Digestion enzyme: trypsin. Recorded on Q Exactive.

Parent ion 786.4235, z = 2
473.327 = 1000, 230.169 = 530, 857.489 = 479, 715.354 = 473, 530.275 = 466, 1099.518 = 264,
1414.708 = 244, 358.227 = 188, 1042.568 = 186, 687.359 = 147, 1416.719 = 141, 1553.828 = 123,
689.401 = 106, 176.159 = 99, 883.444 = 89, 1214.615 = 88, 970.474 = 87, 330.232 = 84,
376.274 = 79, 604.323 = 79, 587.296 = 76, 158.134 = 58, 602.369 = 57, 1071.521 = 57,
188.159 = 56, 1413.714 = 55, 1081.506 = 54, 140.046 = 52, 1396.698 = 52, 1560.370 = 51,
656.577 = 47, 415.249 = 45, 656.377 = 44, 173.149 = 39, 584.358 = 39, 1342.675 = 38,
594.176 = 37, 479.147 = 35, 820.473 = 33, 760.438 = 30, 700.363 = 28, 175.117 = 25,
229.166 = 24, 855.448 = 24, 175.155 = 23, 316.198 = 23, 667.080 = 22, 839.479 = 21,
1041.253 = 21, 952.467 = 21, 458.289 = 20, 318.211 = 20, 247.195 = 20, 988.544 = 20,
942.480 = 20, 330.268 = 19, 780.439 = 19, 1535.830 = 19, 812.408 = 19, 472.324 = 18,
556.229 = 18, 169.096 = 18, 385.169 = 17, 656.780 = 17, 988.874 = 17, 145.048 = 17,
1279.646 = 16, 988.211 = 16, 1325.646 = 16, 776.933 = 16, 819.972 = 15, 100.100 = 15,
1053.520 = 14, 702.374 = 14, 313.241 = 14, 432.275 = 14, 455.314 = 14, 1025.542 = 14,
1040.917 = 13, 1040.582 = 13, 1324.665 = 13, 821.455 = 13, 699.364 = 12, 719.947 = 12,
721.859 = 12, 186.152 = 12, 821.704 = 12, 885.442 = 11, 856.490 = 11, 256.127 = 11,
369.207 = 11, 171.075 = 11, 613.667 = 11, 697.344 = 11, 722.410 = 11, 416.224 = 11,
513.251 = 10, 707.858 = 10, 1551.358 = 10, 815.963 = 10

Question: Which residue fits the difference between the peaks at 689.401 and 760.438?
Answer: The spacing of 71.037 matches alanine (A), whose residue mass is 71.037.

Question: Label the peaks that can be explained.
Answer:
y1 +K(tmt)	376.274
y2 +P	473.327
y3 +E	602.369
y4 +S	689.401
y5 +A	760.438
y6 +P	857.489
y8 +GQ	1042.568
y10 +GD	1214.615
b1 +(tmt)-Q	358.227
b2 +G	415.249
b3 +D	530.275
b4 +G	587.296
b5 +Q	715.354
b6 +P	812.408
b7 +A	883.444
b8 +S	970.474
b9 +E	1099.518
y2-H2O	455.314
y3-H2O	584.358
y6-H2O	839.479
y8-NH3	1025.542
b3-NH3	513.251
b5-H2O	697.344
b8-H2O	952.467
b9-H2O	1081.506
a1	330.232
a5	687.359
a7	855.448
a8	942.480
a9	1071.521
internal PA	169.096
internal PAS	256.127
internal PASE	385.169
cleaved tag	230.169

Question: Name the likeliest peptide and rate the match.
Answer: (tmt)-QGDGQPASEPK(tmt)
Confidence: 0.99